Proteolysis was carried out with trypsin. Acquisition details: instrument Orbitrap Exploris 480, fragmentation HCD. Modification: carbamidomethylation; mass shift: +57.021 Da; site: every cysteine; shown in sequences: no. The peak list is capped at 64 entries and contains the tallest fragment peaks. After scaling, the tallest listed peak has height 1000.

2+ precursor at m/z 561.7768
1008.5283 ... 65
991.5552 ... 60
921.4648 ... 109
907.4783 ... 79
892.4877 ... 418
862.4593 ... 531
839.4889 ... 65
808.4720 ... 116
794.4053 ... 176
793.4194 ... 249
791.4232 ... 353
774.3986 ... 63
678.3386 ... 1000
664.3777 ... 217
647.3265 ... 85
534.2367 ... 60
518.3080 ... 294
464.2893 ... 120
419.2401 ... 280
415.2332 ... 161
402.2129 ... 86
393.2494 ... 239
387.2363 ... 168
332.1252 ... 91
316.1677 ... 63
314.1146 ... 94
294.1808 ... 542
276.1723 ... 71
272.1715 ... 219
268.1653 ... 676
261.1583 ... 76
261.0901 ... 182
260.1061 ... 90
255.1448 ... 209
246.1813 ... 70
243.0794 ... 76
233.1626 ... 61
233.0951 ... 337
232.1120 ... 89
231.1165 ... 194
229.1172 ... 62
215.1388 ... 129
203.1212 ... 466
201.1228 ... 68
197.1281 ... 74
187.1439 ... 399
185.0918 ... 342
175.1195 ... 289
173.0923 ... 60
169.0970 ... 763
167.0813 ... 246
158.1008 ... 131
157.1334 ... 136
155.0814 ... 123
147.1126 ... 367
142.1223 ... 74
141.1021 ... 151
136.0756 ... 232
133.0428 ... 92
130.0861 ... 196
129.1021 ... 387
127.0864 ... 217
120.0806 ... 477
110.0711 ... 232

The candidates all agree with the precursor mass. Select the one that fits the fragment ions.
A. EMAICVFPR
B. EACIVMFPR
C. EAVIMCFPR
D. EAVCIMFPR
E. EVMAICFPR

A, sequence EMAICVFPR.

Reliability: 0.99
What each peak is: y5+ 678.3386; y7+ 862.4593; immonium F 120.0806; y6+ 791.4232; a2+ 233.0951; y4+ 518.3080; y1+ 175.1195; y3+ 419.2401; y2+ 272.1715; y2-NH3+ 255.1448; b2+ 261.0901; b3-H2O+ 314.1146; immonium C(cam) 133.0428; b3+ 332.1252; y3-NH3+ 402.2129; b2-H2O+ 243.0794; y6-NH3+ 774.3986; int MAI 316.1677